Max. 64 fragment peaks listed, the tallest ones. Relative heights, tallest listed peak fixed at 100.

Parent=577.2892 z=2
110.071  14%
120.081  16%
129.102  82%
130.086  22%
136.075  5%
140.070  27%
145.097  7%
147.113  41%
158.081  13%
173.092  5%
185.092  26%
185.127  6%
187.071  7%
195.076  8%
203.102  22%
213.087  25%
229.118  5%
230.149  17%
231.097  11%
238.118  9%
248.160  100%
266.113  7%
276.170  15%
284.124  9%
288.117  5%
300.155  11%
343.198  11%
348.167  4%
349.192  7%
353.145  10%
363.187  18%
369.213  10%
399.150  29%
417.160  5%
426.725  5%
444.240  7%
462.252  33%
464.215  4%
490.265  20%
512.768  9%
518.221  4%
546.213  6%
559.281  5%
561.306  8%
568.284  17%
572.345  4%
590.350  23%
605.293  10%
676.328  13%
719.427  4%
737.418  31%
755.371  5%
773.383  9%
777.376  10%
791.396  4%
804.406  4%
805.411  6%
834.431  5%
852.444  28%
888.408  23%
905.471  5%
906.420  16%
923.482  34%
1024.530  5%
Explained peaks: 147.113 [y1]; 248.160 [y2]; 363.187 [y3]; 462.252 [y4]; 590.350 [y5]; 737.418 [y6]; 369.213 [y6++]; 852.444 [y7]; 426.725 [y7++]; 923.482 [y8]; 1024.530 [y9]; 512.768 [y9++]; 231.097 [b2]; 417.160 [b4]; 791.396 [b7]; 906.420 [b8]; 129.102 [y1-H2O]; 130.086 [y1-NH3]; 230.149 [y2-H2O]; 572.345 [y5-H2O]; 834.431 [y7-H2O]; 905.471 [y8-H2O]; 213.087 [b2-H2O]; 284.124 [b3-H2O]; 399.150 [b4-H2O]; 546.213 [b5-H2O]; 773.383 [b7-H2O]; 888.408 [b8-H2O]; 203.102 [a2]; 568.284 [parent-H2O++]; 145.097 [internal TA-CO]; 173.092 [internal TA]; 187.071 [internal AD]; 276.170 [internal FK]; 288.117 [internal TAD]; 343.198 [internal KVD]; 490.265 [internal DFKV]; 120.081 [immonium F]
Plausible peptides: {"ETADFKVDTK": 0.99}
Monoisotopic mass: 1152.5663 Da
Precursor error: -2.1 ppm
Matched intensity: 76%
Bond coverage: 9 of 9
Protein's organism: Mus musculus
Precursor neutral mass: 1152.564 Da
Order taken from the database: none

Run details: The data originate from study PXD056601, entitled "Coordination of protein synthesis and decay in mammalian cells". The analysed material came from Mus musculus. Digestion protease: trypsin. The peptide ions were fragmented by HCD; the mass spectrometer was Orbitrap Exploris 480.